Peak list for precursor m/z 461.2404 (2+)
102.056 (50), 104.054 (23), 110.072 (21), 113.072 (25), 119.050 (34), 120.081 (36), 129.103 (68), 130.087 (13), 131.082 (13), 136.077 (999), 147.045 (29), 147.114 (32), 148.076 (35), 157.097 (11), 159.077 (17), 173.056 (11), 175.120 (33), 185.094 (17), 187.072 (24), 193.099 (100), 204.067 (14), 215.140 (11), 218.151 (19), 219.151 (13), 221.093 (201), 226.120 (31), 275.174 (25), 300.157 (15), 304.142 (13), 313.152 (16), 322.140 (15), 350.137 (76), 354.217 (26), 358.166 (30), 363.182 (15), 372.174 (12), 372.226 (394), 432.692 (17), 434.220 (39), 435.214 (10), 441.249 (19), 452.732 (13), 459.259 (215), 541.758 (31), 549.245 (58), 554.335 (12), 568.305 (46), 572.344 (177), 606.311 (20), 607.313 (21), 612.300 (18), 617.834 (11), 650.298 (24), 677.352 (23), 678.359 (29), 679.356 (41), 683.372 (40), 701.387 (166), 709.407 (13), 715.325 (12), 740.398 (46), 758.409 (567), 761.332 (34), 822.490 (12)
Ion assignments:
147.114 → y1 +K
218.151 → y2 +A
275.174 → y3 +G
372.226 → y4 +P
459.259 → y5 +S
572.344 → y6 +L
701.387 → y7 +E
758.409 → y8 +G
221.093 → b2 +YG
350.137 → b3 +E
129.103 → y1-H2O
130.087 → y1-NH3
354.217 → y4-H2O
441.249 → y5-H2O
554.335 → y6-H2O
683.372 → y7-H2O
740.398 → y8-H2O
193.099 → a2
322.140 → a3
452.732 → precursor-NH3++
157.097 → int(SP-CO)
159.077 → int(GE-CO)
185.094 → int(SP)
187.072 → int(GE)
226.120 → int(PGA)
300.157 → int(GEL)
313.152 → int(SPGA)
102.056 → E immonium
136.077 → Y immonium
Proposed sequence: YGELSPGAK
Certainty: very strong
Elemental formula: C41H64N10O14
Matched intensity: 80%
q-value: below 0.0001
Protein: Amidohydrolase family (DEACI_0295, A0A8S0VYG4)
Residues: 363-371
Species: Acididesulfobacillus acetoxydans
Order not fixed by the main ion series: none

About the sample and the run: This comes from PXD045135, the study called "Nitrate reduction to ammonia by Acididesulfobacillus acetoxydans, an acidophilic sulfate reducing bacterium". The sample material stems from Acididesulfobacillus acetoxydans. The sample: strain: DSM 29876; material: cells; medium: anoxic basal medium with glycerol and yeast extract; time: mid-exponential phase; treatment: sulfate as electron acceptor (20 mM sulfate). Enzymatic digestion was performed using trypsin. Acquisition: HCD on Orbitrap Exploris 480.